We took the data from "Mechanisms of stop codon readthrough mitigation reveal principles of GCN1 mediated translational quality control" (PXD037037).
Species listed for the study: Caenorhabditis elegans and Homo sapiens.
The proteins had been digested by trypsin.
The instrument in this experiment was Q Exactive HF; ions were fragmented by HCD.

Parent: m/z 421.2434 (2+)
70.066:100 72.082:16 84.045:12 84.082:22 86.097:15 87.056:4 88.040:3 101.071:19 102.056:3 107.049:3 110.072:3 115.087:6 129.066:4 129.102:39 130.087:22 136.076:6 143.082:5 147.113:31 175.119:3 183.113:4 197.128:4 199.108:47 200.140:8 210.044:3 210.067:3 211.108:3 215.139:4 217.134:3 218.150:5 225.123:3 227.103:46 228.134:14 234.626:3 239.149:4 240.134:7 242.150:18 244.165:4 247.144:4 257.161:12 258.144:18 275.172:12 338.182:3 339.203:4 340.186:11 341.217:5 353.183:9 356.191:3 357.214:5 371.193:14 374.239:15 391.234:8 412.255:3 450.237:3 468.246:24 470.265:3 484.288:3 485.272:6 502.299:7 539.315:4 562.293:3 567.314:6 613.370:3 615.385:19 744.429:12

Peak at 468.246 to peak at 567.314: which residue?
With a residue mass of 99.068, valine (V) matches the gap of 99.068.

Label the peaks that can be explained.
y1 +K at 147.113, y2 +Q at 275.172, y3 +V at 374.239, y4 +Q at 502.299, y5 +I at 615.385, y6 +E at 744.429, b2 +PE at 227.103, b3 +I at 340.186, b4 +Q at 468.246, b5 +V at 567.314, y1-H2O at 129.102, y1-NH3 at 130.087, y2-H2O at 257.161, y2-NH3 at 258.144, y3-NH3 at 357.214, y4-H2O at 484.288, y4-NH3 at 485.272, b4-H2O at 450.237, a2 at 199.108, int(QV-CO) at 200.140, int(QV) at 228.134, int(IQ) at 242.150, int(IQV) at 341.217, int(EIQ-H2O) at 353.183, int(QVQ) at 356.191, int(EIQ) at 371.193, int(EIQV) at 470.265, imm(P) at 70.066, imm(V) at 72.082, imm(E-H2O) at 84.045, imm(K-NH3) at 84.082, imm(L/I) at 86.097, imm(Q) at 101.071, imm(E) at 102.056

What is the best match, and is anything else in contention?
PEIQVQK
Estimated confidence: 99%

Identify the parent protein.
Ribosome-binding protein 1 (tcc-1, Q9GRZ9, Caenorhabditis elegans), residues 113 to 119.

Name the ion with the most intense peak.
Ion imm(P) is the peak at m/z 70.066: the immonium ion of proline.